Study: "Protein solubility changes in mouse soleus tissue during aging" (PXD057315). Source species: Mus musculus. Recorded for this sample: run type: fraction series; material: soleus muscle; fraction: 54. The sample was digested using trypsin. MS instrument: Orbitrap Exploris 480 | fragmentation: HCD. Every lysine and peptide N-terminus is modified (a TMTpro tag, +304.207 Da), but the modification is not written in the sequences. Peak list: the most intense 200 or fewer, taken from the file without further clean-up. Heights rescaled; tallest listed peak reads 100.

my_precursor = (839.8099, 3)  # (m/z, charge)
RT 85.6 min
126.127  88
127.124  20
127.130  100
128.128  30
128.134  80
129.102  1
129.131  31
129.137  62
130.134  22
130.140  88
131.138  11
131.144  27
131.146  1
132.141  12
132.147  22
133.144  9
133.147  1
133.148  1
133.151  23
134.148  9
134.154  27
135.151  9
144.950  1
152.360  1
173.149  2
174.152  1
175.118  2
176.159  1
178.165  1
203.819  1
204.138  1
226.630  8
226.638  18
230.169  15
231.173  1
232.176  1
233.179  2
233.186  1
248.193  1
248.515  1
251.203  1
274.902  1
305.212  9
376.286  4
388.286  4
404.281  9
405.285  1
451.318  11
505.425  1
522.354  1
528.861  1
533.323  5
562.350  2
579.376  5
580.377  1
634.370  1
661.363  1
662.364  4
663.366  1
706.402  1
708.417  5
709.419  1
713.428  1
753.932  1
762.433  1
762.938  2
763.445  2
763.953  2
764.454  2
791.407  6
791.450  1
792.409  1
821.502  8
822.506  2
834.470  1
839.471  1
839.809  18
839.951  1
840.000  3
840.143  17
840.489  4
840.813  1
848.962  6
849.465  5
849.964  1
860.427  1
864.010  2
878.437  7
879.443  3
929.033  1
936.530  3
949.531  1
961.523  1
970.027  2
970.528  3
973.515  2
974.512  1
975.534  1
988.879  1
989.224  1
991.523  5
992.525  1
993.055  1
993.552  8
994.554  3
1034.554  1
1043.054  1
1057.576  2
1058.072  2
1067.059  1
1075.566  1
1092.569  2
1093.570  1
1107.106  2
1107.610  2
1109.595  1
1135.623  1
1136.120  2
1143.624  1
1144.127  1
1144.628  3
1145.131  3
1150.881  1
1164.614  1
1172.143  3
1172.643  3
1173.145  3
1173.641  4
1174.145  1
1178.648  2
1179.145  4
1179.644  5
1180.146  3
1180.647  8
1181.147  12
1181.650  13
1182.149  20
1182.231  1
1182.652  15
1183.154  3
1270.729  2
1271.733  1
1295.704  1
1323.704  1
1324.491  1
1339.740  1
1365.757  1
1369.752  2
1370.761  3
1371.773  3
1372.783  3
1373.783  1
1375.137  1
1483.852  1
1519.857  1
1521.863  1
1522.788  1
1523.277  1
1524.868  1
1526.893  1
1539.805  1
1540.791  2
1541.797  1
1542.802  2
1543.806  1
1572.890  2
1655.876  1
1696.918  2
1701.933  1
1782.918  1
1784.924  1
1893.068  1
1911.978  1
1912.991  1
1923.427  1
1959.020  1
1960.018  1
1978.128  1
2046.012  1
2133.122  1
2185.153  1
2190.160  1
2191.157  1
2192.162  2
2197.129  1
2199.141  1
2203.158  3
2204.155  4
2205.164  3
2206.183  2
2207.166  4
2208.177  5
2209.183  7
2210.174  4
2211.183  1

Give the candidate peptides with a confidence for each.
{"VEEESITKGDLEQK": "99%"}

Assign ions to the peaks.
451.318: y1; 579.376: y2; 708.417: y3; 821.502: y4; 936.530: y5; 993.552: y6; 713.428: y7++; 1526.893: y8; 864.010: y10++; 993.055: y12++; 1057.576: y13++; 404.281: b1; 533.323: b2; 662.364: b3; 791.407: b4; 878.437: b5; 991.523: b6; 1092.569: b7; 1524.868: b8; 762.938: b8++; 791.450: b9++; 1696.918: b10; 848.962: b10++; 970.027: b12++; 562.350: y2-NH3; 975.534: y6-H2O; 860.427: b5-H2O; 973.515: b6-H2O; 753.932: b8-H2O++; 376.286: a1; 634.370: a3; 839.809: prec+++; 706.402: int(TKGD); 305.212: whole tag; 126.127: reporter; 127.124: reporter; 127.130: reporter; 128.128: reporter; 128.134: reporter; 129.131: reporter; 129.137: reporter; 130.134: reporter; 130.140: reporter; 131.138: reporter; 131.144: reporter; 131.146: reporter; 132.141: reporter; 132.147: reporter; 133.144: reporter; 133.147: reporter; 133.148: reporter; 133.151: reporter; 134.148: reporter; 134.154: reporter; 135.151: reporter; 405.285: b1 13C; 580.377: y2 13C; 663.366: b3 13C; 709.419: y3 13C; 763.445: b8++ 13C; 763.953: b8++ 13C2; 764.454: b8++ 13C3; 792.409: b4 13C; 822.506: y4 13C; 840.143: prec+++ 13C; 849.465: b10++ 13C; 849.964: b10++ 13C2; 879.443: b5 13C; 970.528: b12++ 13C; 974.512: b6-H2O 13C; 992.525: b6 13C; 994.554: y6 13C; 1058.072: y13++ 13C; 1093.570: b7 13C

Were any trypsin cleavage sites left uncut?
No cut occurred after K8, so the count is 1.